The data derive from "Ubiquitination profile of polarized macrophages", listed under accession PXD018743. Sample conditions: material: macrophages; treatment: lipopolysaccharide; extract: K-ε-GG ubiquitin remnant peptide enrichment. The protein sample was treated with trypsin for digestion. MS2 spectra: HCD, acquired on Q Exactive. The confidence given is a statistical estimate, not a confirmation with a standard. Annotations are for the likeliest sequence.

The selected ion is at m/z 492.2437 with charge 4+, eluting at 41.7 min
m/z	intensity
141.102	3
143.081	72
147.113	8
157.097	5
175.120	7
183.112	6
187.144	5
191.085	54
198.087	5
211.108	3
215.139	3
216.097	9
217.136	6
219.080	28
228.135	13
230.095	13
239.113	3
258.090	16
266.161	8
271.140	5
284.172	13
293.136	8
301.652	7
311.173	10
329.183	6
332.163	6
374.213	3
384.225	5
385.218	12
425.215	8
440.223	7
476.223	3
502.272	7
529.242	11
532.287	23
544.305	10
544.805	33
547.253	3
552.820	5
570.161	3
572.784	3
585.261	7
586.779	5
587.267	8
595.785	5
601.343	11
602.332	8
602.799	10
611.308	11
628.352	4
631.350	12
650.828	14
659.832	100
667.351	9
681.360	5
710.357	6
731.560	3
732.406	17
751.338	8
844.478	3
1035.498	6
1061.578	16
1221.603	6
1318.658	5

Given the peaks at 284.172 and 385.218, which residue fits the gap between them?
Delta = 101.046; match: threonine (T) (residue mass 101.048).

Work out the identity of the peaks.
147.113 = y1 +K, 284.172 = y2 +H, 385.218 = y3 +T, 532.287 = y4 +F, 631.350 = y5 +V, 732.406 = y6 +T, 1061.578 = y8 +SK[GG], 1221.603 = y9 +C[Carbamidomethyl], 611.308 = y9++, 1318.658 = y10 +P, 659.832 = y10++, 440.223 = y10+++, 710.357 = y11++ +T, 219.080 = b2 +SM, 332.163 = b3 +L, 547.253 = b5 +NT, 266.161 = y2-H2O, 650.828 = y10-H2O++, 529.242 = b5-H2O, 191.085 = a2, 198.087 = int(NT-H2O), 216.097 = int(NT), 228.135 = int(LN), 230.095 = int(PC[Carbamidomethyl]-CO), 239.113 = int(TH), 258.090 = int(PC[Carbamidomethyl]), 311.173 = int(LNT-H2O), 329.183 = int(LNT)

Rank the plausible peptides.
SMLNTTPC[Carbamidomethyl]SK[GG]TVFTHK
Match confidence: near certain, 99%